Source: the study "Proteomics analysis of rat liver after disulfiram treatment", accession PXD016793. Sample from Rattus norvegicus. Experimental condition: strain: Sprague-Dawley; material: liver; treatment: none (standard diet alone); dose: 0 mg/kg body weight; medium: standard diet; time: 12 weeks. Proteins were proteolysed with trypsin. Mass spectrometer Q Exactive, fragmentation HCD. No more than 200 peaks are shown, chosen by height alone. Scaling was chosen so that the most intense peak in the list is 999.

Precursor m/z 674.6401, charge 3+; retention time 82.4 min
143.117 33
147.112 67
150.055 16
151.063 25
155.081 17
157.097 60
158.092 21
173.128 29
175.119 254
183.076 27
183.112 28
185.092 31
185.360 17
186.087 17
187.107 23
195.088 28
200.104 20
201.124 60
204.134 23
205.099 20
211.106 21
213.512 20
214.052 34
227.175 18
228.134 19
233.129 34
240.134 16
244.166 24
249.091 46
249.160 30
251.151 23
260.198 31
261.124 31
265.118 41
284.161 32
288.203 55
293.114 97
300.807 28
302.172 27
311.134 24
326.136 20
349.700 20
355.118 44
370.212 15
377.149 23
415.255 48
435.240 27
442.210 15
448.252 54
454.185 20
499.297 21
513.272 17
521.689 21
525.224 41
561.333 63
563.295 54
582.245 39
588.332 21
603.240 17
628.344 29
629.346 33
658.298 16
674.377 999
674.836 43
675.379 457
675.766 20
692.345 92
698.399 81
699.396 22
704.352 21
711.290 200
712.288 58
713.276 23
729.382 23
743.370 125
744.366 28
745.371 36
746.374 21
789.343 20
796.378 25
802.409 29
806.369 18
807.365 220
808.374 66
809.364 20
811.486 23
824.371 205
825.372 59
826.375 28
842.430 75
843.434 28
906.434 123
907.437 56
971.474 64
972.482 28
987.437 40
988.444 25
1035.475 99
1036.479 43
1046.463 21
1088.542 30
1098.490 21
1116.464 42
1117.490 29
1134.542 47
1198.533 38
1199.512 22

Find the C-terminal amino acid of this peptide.
R, that is, arginine.

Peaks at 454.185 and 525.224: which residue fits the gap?
Between the peaks lies a gap of 71.039, matching alanine (A), for which the residue mass is 71.037.

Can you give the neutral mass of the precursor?
2020.898 Da [(m/z − 1.00728) × 3].

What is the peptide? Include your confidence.
- GHC(+57.02)VAGEIYEVDEQM(+15.99)LR (0.99)

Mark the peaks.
{"158.092": "y1-NH3", "175.119": "y1", "195.088": "b2", "228.134": "internal-VAG", "265.118": "internal-YE-CO", "288.203": "y2", "293.114": "internal-YE", "355.118": "b3", "435.240": "y3", "454.185": "b4", "499.297": "y4-CH4SO", "525.224": "b5", "563.295": "y4", "582.245": "b6", "628.344": "y5-CH4SO", "692.345": "y5", "711.290": "b7", "712.288": "b7 isotope", "743.370": "y6-CH4SO", "796.378": "a8", "806.369": "b8-H2O", "807.365": "y6", "808.374": "y6 isotope", "824.371": "b8", "825.372": "b8 isotope", "826.375": "b8 2nd isotope", "906.434": "y7", "907.437": "y7 isotope", "971.474": "y8-CH4SO", "972.482": "y8-CH4SO isotope", "987.437": "b9", "988.444": "b9 isotope", "1035.475": "y8", "1036.479": "y8 isotope", "1116.464": "b10", "1134.542": "y9-CH4SO", "1198.533": "y9"}

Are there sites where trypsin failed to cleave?
None.

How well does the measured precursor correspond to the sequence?
Taking 674.6400 as the calculated m/z, the error equals +0.1 ppm.